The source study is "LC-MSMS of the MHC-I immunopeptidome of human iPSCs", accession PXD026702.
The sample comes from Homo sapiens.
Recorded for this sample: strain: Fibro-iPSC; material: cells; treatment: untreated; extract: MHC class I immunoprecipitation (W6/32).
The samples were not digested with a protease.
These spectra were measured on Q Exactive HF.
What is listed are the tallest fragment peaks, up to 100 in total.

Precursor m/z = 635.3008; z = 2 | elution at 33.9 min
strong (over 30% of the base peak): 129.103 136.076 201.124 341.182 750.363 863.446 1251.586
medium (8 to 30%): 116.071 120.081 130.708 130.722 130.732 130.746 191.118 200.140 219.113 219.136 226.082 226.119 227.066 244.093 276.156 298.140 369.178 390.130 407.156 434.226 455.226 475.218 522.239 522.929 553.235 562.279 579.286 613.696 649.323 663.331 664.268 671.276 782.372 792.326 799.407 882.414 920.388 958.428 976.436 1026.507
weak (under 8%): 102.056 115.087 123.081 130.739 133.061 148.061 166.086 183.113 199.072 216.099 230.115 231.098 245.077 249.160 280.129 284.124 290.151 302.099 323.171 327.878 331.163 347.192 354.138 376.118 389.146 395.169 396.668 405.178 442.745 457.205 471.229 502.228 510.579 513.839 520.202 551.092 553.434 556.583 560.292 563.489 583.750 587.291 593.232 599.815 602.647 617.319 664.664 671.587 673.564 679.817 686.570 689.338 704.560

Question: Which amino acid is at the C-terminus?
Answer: E, glutamate.

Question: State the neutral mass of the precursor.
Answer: Using (m/z − 1.00728) × 2, the mass is 1268.587 Da.

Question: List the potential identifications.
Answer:
1) QDYISTQSAKE [0.99]

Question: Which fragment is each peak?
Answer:
m/z 750.36: y7
m/z 136.08: immonium Y
m/z 863.45: y8
m/z 1026.51: y9
m/z 407.16: b3
m/z 244.09: b2
m/z 276.16: y2
m/z 434.23: y4
m/z 663.33: y6
m/z 976.44: b9-H2O
m/z 390.13: b3-NH3
m/z 562.28: y5
m/z 226.08: b2-H2O
m/z 227.07: b2-NH3
m/z 148.06: y1
m/z 102.06: immonium E
m/z 502.23: b4-H2O
m/z 347.19: y3
m/z 216.10: a2
m/z 389.15: b3-H2O

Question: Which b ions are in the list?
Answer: b2 and b3.

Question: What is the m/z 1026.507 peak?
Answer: m/z 1026.507 is assigned as y9, that is, the last 9 residues (YISTQSAKE), charge 1+.